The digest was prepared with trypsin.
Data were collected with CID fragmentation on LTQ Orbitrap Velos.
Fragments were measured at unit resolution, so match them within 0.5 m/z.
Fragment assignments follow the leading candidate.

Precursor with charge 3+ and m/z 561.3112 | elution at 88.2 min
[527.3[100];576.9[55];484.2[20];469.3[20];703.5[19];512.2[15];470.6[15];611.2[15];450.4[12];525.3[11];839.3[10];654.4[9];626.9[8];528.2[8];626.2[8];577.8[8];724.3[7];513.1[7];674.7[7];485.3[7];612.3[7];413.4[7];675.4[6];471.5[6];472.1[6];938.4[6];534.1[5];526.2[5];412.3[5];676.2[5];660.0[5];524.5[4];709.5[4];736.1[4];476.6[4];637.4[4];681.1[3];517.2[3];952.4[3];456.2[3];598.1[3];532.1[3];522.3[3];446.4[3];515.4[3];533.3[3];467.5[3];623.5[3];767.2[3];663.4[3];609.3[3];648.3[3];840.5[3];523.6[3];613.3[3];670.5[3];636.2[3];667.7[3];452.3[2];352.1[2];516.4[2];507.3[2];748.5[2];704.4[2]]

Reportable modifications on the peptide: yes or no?
Yes, the peptide has a heavy SILAC label on K11 and a heavy SILAC label on K15.

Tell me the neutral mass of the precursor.
The neutral mass is 1680.912 Da, from (m/z − 1.00728) × 3.

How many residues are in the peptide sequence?
15 residues in total.

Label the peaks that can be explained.
y_4 469.3, y_8++ 470.6, y_9++ 527.3, y_10++ 576.9, y_12+++ 450.4, y_13++ 703.5, b_5-H2O 512.2, b_6-H2O 611.2, b_8-H2O 839.3, b_5-H2O 13C 513.1, b_6-H2O 13C 612.3

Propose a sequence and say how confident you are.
{"EFGPVVIDYGK(+8)VQSK(+8)": "99%"}

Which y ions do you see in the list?
y4, y8, y9, y10, y12 and y13.

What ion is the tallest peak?
The peak at m/z 527.3 is y_9++: the last 9 residues (IDYGKVQSK), charge 2+.